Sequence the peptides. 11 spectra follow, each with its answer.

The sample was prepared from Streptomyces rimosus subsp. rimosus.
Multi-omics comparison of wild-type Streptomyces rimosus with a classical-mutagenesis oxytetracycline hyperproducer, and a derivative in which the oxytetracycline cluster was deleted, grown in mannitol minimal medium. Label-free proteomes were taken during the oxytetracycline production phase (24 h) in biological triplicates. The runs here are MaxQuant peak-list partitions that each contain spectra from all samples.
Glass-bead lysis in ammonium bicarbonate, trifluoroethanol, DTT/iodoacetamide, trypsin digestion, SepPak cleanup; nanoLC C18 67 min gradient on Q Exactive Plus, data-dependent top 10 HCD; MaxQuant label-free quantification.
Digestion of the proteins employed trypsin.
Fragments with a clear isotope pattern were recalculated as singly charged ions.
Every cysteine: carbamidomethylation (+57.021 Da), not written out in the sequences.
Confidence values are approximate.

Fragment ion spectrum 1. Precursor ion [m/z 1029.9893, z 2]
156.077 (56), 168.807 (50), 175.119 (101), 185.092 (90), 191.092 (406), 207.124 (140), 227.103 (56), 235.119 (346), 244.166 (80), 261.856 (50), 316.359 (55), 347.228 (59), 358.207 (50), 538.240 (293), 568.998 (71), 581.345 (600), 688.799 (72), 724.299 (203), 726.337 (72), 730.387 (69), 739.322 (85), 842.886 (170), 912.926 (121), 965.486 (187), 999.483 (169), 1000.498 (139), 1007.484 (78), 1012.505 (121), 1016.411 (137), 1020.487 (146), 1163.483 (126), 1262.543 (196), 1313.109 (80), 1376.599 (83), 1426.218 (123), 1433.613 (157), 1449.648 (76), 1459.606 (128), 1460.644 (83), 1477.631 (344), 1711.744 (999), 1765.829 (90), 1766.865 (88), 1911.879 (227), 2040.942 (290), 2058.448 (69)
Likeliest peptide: RHEDADYEFVNTPHISK picked at isotope +1, 99%
Molecular formula: C90H132N26O30; Species: Streptomyces rimosus
Explained peaks:
* 347.228 = y3
* 581.345 = y5
* 538.240 = b4
* 724.299 = b6
* 1016.411 = b8
* 1163.483 = b9
* 1262.543 = b10
* 1376.599 = b11
* 688.799 = b11++
* 1477.631 = b12
* 739.322 = b12++
* 1711.744 = b14
* 912.926 = b15++
* 1911.879 = b16
* 1459.606 = b12-H2O
* 1449.648 = a12
* 1020.487 = precursor-H2O++
* 207.124 = internal-PH-CO
* 235.119 = internal-PH

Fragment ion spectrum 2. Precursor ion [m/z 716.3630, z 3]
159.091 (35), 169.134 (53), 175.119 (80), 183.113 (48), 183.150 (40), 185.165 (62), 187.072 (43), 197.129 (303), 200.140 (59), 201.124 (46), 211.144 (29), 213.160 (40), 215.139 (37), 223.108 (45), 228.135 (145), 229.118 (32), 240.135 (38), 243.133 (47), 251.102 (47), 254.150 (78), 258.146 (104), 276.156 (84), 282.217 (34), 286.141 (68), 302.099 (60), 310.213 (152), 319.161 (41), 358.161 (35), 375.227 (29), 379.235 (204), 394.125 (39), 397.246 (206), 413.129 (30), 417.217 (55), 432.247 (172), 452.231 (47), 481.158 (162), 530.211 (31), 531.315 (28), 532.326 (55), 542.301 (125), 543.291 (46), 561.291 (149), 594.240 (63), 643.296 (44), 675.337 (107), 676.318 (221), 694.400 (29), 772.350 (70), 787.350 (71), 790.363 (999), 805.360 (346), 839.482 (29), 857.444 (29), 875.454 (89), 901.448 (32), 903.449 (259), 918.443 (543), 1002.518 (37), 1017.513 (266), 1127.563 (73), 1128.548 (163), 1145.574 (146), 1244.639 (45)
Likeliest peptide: [+26.0157]-LGISYDDIVQVLEDEGVEK, 90%
Mass error: -0.5 ppm; Species: Streptomyces rimosus
Explained peaks:
* 276.156 = y2
* 375.227 = y3
* 432.247 = y4
* 561.291 = y5
* 676.318 = y6
* 805.360 = y7
* 918.443 = y8
* 1017.513 = y9
* 1145.574 = y10
* 1244.639 = y11
* 197.129 = b2
* 310.213 = b3
* 397.246 = b4
* 675.337 = b6
* 790.363 = b7
* 903.449 = b8
* 1002.518 = b9
* 258.146 = y2-H2O
* 787.350 = y7-H2O
* 1127.563 = y10-H2O
* 1128.548 = y10-NH3
* 379.235 = b4-H2O
* 542.301 = b5-H2O
* 772.350 = b7-H2O
* 169.134 = a2
* 282.217 = a3
* 875.454 = a8
* 183.113 = internal-IS-H2O
* 185.165 = internal-IV-CO
* 187.072 = internal-EG
* 200.140 = internal-VQ-CO
* 201.124 = internal-IS
* 213.160 = internal-IV
* 215.139 = internal-LE-CO
* 223.108 = internal-SY-CO
* 228.135 = internal-VQ
* 229.118 = internal-DI
* 243.133 = internal-LE
* 251.102 = internal-SY
* 286.141 = internal-EGV
* 302.099 = internal-DEG
* 358.161 = internal-LED
* 394.125 = internal-YDD
* 481.158 = internal-SYDD

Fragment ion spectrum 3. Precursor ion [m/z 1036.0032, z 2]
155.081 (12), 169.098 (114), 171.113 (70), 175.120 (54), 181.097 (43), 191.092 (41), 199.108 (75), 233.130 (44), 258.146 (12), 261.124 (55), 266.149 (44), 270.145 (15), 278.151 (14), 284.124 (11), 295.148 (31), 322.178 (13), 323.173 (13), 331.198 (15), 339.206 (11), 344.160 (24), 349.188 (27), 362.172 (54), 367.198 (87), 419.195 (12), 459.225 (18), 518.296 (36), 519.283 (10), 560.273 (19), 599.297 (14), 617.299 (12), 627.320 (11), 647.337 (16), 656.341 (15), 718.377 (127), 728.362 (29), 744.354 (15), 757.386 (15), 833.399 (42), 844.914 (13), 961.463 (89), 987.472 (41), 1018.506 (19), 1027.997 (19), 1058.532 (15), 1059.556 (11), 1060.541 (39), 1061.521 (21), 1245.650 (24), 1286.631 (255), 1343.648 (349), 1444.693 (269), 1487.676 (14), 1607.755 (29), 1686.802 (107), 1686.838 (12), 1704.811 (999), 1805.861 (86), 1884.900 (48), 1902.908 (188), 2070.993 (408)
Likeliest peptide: PAPTPYTGPEVQDAETIER, 99%
Molecular formula: C90H139N23O33; Mass error: +0.6 ppm; Species: Streptomyces rimosus
Explained peaks:
* 175.120 = y1
* 518.296 = y4
* 647.337 = y5
* 718.377 = y6
* 833.399 = y7
* 961.463 = y8
* 1060.541 = y9
* 1286.631 = y11
* 1343.648 = y12
* 1444.693 = y13
* 1607.755 = y14
* 1704.811 = y15
* 1805.861 = y16
* 1902.908 = y17
* 987.472 = y18++
* 169.098 = b2
* 266.149 = b3
* 367.198 = b4
* 627.320 = b6
* 728.362 = b7
* 1686.802 = y15-H2O
* 1884.900 = y17-H2O
* 349.188 = b4-H2O
* 339.206 = a4
* 2070.993 = precursor
* 155.081 = internal-GP
* 171.113 = internal-PT-CO
* 181.097 = internal-PT-H2O
* 199.108 = internal-PT
* 233.130 = internal-PY-CO
* 261.124 = internal-PY
* 270.145 = internal-APT
* 284.124 = internal-GPE
* 344.160 = internal-TPY-H2O
* 362.172 = internal-TPY
* 419.195 = internal-PYTG
* 459.225 = internal-PTPY
* 560.273 = internal-PTPYT
* 617.299 = internal-PTPYTG

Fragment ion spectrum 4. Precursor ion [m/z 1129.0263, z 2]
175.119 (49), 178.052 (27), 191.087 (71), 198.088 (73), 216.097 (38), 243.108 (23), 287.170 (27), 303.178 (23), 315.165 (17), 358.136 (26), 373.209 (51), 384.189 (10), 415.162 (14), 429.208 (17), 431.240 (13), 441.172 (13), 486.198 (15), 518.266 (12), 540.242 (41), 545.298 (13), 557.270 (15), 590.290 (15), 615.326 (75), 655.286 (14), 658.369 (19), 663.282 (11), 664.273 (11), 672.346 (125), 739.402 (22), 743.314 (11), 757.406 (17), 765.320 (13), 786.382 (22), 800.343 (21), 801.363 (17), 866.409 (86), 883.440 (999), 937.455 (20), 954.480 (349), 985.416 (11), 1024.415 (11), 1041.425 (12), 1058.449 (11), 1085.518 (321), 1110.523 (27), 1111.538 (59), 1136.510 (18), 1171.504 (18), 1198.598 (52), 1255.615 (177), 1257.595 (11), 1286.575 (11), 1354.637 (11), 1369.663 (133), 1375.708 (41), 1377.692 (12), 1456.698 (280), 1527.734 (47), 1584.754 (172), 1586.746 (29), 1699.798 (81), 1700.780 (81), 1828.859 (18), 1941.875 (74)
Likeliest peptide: GSAVNQDGASNGLMAPNGPSQQR picked at isotope +1, 99%
Molecular formula: C89H146N32O35S; Species: Streptomyces rimosus
Explained peaks:
* 175.119 = y1
* 303.178 = y2
* 431.240 = y3
* 518.266 = y4
* 615.326 = y5
* 672.346 = y6
* 786.382 = y7
* 883.440 = y8
* 954.480 = y9
* 1085.518 = y10
* 1198.598 = y11
* 1255.615 = y12
* 1369.663 = y13
* 1456.698 = y14
* 1527.734 = y15
* 1584.754 = y16
* 1699.798 = y17
* 1941.875 = y19
* 216.097 = b3
* 315.165 = b4
* 429.208 = b5
* 557.270 = b6
* 800.343 = b9
* 1058.449 = b12
* 866.409 = y8-NH3
* 937.455 = y9-NH3
* 198.088 = b3-H2O
* 540.242 = b6-NH3
* 1041.425 = b12-NH3
* 287.170 = a4
* 243.108 = internal-NQ
* 358.136 = internal-NQD

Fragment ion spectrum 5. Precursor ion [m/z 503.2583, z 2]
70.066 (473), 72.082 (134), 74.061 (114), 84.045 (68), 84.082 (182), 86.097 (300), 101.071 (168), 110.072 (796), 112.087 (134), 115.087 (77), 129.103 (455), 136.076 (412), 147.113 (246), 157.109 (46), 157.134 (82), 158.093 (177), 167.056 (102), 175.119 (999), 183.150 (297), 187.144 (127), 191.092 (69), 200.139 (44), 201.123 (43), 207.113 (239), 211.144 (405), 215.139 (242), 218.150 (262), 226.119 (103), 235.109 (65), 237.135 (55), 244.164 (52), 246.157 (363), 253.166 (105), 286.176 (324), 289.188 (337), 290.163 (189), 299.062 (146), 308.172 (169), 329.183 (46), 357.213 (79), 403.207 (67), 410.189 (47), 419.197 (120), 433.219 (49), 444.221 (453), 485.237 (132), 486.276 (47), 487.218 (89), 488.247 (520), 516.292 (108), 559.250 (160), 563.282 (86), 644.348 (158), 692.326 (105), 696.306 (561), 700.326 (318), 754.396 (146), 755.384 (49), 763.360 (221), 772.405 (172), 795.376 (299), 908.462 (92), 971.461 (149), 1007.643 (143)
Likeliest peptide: PLVHDGPDR, 99%
Molecular formula: C43H68N14O14; Mass error: -1.9 ppm; Species: Streptomyces rimosus
Explained peaks:
* 175.119 = y1
* 444.221 = y4
* 559.250 = y5
* 696.306 = y6
* 795.376 = y7
* 908.462 = y8
* 211.144 = b2
* 157.109 = y1-H2O
* 158.093 = y1-NH3
* 183.150 = a2
* 70.066 = imm. P
* 72.082 = imm. V
* 86.097 = imm. L/I
* 110.072 = imm. H
* 112.087 = imm. R-NH3

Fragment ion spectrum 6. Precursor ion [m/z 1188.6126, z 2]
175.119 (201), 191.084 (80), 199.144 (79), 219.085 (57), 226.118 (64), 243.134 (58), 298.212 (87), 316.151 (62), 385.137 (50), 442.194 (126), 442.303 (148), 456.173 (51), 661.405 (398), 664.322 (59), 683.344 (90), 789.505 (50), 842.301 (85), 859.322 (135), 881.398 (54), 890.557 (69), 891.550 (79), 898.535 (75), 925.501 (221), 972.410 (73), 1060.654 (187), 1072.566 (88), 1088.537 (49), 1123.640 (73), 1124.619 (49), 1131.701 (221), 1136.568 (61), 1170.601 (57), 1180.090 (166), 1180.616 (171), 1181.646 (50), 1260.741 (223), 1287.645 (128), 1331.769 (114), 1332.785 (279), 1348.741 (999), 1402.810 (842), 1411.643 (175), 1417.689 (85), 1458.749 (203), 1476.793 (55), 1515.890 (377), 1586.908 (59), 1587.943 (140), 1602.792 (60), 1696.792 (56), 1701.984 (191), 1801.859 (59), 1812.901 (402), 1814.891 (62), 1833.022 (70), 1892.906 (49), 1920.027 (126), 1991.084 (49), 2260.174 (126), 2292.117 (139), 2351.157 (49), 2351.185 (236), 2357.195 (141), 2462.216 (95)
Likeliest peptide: DGPDASMNAIAAEAGITKPILYR picked at isotope +2, 99%
Molecular formula: C103H168N28O34S; Species: Streptomyces rimosus
Explained peaks:
* 175.119 = y1
* 661.405 = y5
* 789.505 = y6
* 890.557 = y7
* 1060.654 = y9
* 1131.701 = y10
* 1260.741 = y11
* 1331.769 = y12
* 1402.810 = y13
* 1515.890 = y14
* 385.137 = b4
* 456.173 = b5
* 859.322 = b9
* 972.410 = b10
* 842.301 = b9-NH3
* 1696.792 = b18-NH3

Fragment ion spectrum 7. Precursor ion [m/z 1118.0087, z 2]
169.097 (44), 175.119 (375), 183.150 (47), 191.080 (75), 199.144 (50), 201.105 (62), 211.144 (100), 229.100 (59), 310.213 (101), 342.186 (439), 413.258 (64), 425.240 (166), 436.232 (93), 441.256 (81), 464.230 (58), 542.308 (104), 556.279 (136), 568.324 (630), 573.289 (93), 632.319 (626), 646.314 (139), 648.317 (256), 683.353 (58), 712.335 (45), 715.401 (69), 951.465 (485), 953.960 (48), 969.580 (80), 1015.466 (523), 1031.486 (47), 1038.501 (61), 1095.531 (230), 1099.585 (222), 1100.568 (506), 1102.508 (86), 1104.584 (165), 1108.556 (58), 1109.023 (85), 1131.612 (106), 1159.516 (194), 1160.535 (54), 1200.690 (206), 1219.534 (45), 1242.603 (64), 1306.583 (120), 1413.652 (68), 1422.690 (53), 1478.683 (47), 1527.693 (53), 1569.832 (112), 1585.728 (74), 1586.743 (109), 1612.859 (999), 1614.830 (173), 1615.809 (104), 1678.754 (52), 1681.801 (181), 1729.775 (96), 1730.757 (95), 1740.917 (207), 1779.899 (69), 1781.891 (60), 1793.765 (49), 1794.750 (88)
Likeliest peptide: MPLVDSNGNFGSPGNDPAAAM[+15.9949]R picked at isotope +1, 98%
Molecular formula: C92H144N28O33S2; Species: Streptomyces rimosus
Explained peaks:
* 175.119 = y1
* 464.230 = y4
* 632.319 = y6
* 1015.466 = y10
* 1102.508 = y11
* 1159.516 = y12
* 1306.583 = y13
* 1678.754 = y17
* 1793.765 = y18
* 229.100 = b2
* 342.186 = b3
* 441.256 = b4
* 556.279 = b5
* 1219.534 = b12
* 568.324 = y6-CH4SO
* 683.353 = y7-CH4SO
* 951.465 = y10-CH4SO
* 1038.501 = y11-CH4SO
* 1413.652 = y15-CH4SO
* 1527.693 = y16-CH4SO
* 201.105 = a2
* 413.258 = a4
* 310.213 = internal-PLV
* 425.240 = internal-PLVD

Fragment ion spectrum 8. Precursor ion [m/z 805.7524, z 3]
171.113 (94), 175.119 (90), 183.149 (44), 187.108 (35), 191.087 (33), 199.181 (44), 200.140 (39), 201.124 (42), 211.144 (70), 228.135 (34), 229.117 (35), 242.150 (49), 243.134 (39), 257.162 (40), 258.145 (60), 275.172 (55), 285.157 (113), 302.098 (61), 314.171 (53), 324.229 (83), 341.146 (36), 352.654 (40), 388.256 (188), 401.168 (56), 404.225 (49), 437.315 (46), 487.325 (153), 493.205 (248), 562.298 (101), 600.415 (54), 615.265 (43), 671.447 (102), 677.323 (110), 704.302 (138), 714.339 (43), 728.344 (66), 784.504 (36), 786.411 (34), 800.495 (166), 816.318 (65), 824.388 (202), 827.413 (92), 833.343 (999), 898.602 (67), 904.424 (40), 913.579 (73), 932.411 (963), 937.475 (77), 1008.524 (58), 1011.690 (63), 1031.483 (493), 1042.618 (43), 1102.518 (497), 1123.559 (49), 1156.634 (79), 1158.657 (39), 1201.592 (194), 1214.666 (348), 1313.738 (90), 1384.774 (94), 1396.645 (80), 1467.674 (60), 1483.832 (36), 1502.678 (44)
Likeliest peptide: [+26.0157]-HDVDPNEVVAVGDEIEALVLQK, 85%
Mass error: +1.0 ppm; Species: Streptomyces rimosus
Explained peaks:
* 275.172 = y2
* 388.256 = y3
* 487.325 = y4
* 600.415 = y5
* 671.447 = y6
* 800.495 = y7
* 913.579 = y8
* 1042.618 = y9
* 1214.666 = y11
* 1313.738 = y12
* 1384.774 = y13
* 1483.832 = y14
* 493.205 = b4
* 704.302 = b6
* 352.654 = b6++
* 833.343 = b7
* 932.411 = b8
* 1031.483 = b9
* 1102.518 = b10
* 1201.592 = b11
* 1502.678 = b14
* 257.162 = y2-H2O
* 258.145 = y2-NH3
* 816.318 = b7-NH3
* 904.424 = a8
* 171.113 = internal-VA
* 201.124 = internal-EV-CO
* 228.135 = internal-AVG
* 229.117 = internal-EV
* 242.150 = internal-LQ
* 243.134 = internal-EI
* 302.098 = internal-GDE
* 314.171 = internal-IEA
* 341.146 = internal-PNE
* 401.168 = internal-VGDE

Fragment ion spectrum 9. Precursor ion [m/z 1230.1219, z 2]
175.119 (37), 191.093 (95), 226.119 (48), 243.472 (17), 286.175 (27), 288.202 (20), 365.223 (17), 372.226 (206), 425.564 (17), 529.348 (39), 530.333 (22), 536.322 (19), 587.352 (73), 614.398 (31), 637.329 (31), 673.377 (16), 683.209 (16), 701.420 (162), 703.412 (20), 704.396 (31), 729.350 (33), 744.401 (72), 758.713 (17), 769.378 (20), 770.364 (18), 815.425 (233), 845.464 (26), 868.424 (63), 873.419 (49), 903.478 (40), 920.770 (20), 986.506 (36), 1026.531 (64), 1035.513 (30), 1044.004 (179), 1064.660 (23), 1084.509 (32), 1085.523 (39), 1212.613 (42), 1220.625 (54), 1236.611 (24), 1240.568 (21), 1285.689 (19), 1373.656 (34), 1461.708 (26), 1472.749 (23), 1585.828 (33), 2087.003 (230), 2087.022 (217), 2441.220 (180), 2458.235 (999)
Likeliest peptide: SVVLHTSHHTHHVIGSGANDPQK picked at isotope +1, 90%
Molecular formula: C105H164N36O33; Species: Streptomyces rimosus
Explained peaks:
* 372.226 = y3
* 729.350 = y7
* 873.419 = y9
* 986.506 = y10
* 286.175 = b3
* 536.322 = b5
* 1236.611 = b11
* 1373.656 = b12
* 1472.749 = b13
* 1585.828 = b14
* 2087.022 = b20
* 1044.004 = b20++
* 1035.513 = b20-NH3++
* 1220.625 = precursor-H2O++
* 2458.235 = precursor

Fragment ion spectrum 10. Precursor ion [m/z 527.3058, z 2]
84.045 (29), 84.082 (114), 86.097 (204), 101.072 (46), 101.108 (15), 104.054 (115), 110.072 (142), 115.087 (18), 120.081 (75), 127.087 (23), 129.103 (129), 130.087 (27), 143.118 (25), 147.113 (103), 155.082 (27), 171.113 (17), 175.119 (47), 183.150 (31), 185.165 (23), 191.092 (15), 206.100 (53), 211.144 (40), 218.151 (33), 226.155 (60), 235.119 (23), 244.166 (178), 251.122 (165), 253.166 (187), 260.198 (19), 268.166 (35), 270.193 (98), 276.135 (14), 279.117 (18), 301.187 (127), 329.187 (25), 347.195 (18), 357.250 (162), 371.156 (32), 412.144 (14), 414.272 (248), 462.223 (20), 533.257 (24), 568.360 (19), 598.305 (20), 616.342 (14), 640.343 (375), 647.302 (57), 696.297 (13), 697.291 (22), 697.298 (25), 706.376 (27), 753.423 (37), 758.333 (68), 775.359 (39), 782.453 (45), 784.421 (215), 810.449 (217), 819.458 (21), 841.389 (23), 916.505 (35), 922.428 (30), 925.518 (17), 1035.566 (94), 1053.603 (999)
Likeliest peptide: LRPGTDLGPK, 99%
Molecular formula: C46H80N14O14; Mass error: -0.8 ppm; Species: Streptomyces rimosus; Specificity: one end was not made by the enzyme
Explained peaks:
* 147.113 = y1
* 244.166 = y2
* 301.187 = y3
* 414.272 = y4
* 784.421 = y8
* 270.193 = b2
* 640.343 = b6
* 753.423 = b7
* 810.449 = b8
* 129.103 = y1-H2O
* 130.087 = y1-NH3
* 226.155 = y2-H2O
* 253.166 = b2-NH3
* 782.453 = a8
* 1053.603 = precursor
* 268.166 = internal-LGP
* 371.156 = internal-PGTD
* 84.082 = imm. K-NH3
* 86.097 = imm. L/I
* 101.108 = imm. K

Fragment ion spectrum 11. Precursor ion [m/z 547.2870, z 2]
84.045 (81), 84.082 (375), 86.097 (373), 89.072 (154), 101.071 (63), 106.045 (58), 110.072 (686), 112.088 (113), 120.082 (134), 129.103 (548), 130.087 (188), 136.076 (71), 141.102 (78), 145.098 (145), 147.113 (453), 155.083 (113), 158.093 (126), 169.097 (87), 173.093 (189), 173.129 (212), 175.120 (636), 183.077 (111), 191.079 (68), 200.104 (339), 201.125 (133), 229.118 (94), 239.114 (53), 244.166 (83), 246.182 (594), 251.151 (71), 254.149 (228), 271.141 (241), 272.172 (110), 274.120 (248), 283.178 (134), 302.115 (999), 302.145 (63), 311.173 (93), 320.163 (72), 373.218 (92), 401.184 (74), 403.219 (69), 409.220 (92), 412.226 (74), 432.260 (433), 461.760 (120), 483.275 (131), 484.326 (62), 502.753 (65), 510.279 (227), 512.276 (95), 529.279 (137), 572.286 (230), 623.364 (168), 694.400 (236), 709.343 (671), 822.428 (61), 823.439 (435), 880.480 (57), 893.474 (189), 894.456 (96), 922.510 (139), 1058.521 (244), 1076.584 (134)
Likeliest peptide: AQAIHYAYR picked at isotope +1, 99%
Molecular formula: C50H73N15O13; Species: Streptomyces rimosus
Explained peaks:
* 175.120 = y1
* 409.220 = y3
* 572.286 = y4
* 709.343 = y5
* 822.428 = y6
* 893.474 = y7
* 200.104 = b2
* 271.141 = b3
* 158.093 = y1-NH3
* 502.753 = y8-NH3++
* 183.077 = b2-NH3
* 84.045 = imm. Q-NH3
* 86.097 = imm. L/I
* 101.071 = imm. Q
* 110.072 = imm. H
* 112.088 = imm. R-NH3
* 136.076 = imm. Y